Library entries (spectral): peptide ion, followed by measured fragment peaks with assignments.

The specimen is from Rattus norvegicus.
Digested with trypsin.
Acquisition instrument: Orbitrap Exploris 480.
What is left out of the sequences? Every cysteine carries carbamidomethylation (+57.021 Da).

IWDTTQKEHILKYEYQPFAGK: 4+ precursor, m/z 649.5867
120.081 / 221 "Imm-F"
125.071 / 54
129.102 / 722 "y1-18"
130.065 / 139
132.081 / 117
136.076 / 293 "Imm-Y"
141.102 / 654
147.113 / 376 "y1"
159.059 / 51
159.092 / 466 "Imm-W"
170.092 / 1000
175.119 / 66
178.053 / 159
186.087 / 48
187.086 / 95
204.134 / 213 "y2"
210.025 / 54
217.082 / 63
217.133 / 73
218.096 / 721
226.328 / 268
243.109 / 83
246.091 / 278
260.106 / 90
263.117 / 53
272.176 / 291 "a2"
275.171 / 192 "y3"
294.181 / 260
300.171 / 118 "b2"
302.113 / 62
316.165 / 51 "internal PFA"
374.148 / 162
444.170 / 54
480.260 / 218
519.292 / 485 "y5"
609.303 / 182
630.327 / 60 "y6-17"
738.344 / 121
739.348 / 208
772.382 / 66
809.382 / 161
810.389 / 336
840.381 / 69
840.384 / 72
923.425 / 316
924.428 / 758
939.457 / 108 "y8"
953.463 / 60
958.477 / 87
1051.476 / 151
1052.486 / 585
1066.557 / 68
1102.520 / 244 "y9"
1193.511 / 430
1193.517 / 56
1230.615 / 143 "y10"
1297.709 / 224
1343.694 / 67
1343.698 / 49 "y11"
1850.969 / 58 "y15"
2181.129 / 72 "y18"
2296.154 / 119 "y19"
2465.229 / 79 "y20-17"
2482.219 / 50 "y20"
Probability: 99%

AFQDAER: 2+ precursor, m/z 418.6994
120.081 / 1000 "Imm-F"
129.066 / 62
129.102 / 691
136.076 / 469
147.113 / 317
157.097 / 64
159.076 / 74
166.061 / 96
169.134 / 52
173.128 / 154
175.119 / 791 "y1"
181.061 / 61
181.097 / 92
185.092 / 50
185.165 / 184
189.087 / 47
191.118 / 378 "a2"
201.124 / 68
215.139 / 60
216.097 / 56
217.136 / 51
218.150 / 59
219.113 / 50 "b2"
223.155 / 44
225.098 / 47
226.020 / 46
226.118 / 53
226.324 / 115
232.140 / 70
240.098 / 53
240.134 / 52
242.114 / 45
244.165 / 47
246.156 / 72
248.161 / 85
251.150 / 105
256.094 / 49
272.172 / 63
289.162 / 148
300.640 / 57 "y5-18^2+"
303.178 / 105
304.160 / 49 "y2"
327.688 / 44
333.188 / 76
362.212 / 135
370.712 / 49
375.199 / 166 "y3"
410.725 / 47
416.260 / 49
444.218 / 54
490.226 / 218 "y4"
497.284 / 118
522.756 / 45
535.247 / 98
544.321 / 162
572.315 / 313
586.356 / 122
618.284 / 367 "y5"
621.327 / 59
636.346 / 86
643.352 / 149
655.352 / 81
672.382 / 58
771.411 / 61
Probability: 98%